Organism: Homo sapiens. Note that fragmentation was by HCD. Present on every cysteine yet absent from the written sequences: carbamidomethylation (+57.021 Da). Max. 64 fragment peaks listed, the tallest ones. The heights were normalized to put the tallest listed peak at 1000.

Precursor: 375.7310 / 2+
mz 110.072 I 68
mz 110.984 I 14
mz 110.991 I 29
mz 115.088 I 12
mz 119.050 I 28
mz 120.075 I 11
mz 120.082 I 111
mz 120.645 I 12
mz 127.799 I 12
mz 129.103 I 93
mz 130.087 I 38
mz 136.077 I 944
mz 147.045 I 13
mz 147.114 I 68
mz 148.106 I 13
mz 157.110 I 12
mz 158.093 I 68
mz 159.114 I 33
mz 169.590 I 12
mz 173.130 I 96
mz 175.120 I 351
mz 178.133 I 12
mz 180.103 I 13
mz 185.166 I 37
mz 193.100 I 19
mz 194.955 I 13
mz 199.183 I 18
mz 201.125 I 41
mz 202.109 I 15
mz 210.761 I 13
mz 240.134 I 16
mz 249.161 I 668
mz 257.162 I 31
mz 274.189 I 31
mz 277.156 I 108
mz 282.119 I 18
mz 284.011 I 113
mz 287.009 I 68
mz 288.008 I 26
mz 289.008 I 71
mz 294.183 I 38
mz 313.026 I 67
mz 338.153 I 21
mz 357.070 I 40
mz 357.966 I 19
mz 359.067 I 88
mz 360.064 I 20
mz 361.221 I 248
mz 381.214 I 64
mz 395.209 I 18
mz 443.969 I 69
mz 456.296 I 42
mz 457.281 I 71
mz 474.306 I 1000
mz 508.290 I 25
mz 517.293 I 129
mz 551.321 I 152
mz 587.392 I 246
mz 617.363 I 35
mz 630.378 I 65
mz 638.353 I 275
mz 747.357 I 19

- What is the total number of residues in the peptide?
  Number of residues: 6.

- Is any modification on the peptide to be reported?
  Nope.

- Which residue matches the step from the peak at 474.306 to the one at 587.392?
  gap=113.086; residue=leucine or isoleucine (L/I); residue mass=113.084

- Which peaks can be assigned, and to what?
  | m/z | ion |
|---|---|
| 175.120 | y1 |
| 274.189 | y2 |
| 361.221 | y3 |
| 474.306 | y4 |
| 587.392 | y5 |
| 277.156 | b2 |
| 157.110 | y1-H2O |
| 158.093 | y1-NH3 |
| 257.162 | y2-NH3 |
| 456.296 | y4-H2O |
| 457.281 | y4-NH3 |
| 249.161 | a2 |
| 173.130 | LS-CO internal |
| 201.125 | LS internal |
| 136.077 | imm Y |

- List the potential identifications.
  1. YLLSVR (prob. 99%)